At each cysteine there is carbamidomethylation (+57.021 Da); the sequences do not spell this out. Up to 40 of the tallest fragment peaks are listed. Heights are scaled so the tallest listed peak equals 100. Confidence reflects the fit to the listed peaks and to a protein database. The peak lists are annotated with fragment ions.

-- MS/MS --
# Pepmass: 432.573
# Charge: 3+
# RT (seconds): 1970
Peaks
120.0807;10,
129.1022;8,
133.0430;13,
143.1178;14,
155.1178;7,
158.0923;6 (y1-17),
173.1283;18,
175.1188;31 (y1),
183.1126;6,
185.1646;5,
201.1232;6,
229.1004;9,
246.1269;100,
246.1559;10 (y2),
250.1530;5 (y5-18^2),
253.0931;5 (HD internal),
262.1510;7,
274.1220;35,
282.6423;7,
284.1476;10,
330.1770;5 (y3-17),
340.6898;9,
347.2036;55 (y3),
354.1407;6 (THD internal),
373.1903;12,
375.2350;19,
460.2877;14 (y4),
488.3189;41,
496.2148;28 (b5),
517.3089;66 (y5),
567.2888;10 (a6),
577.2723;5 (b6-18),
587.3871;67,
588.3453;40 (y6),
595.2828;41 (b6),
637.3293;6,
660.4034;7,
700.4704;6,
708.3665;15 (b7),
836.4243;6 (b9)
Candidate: AATHDVLAGLTAR - secure, 99%
Elemental formula: C55H94N18O18 | Matched intensity: 45% | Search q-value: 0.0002 | Protein match: RNA polymerase sigma factor RpoD (rpoD, P00579) | Measured neutral mass: 1294.697 Da | Residues the ladder does not order: A1-D5

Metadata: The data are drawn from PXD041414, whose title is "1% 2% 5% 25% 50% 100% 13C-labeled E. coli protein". organism=Escherichia coli. The peptides come from proteins digested with trypsin. Peptides were fragmented with HCD and the spectra were recorded on Orbitrap Fusion.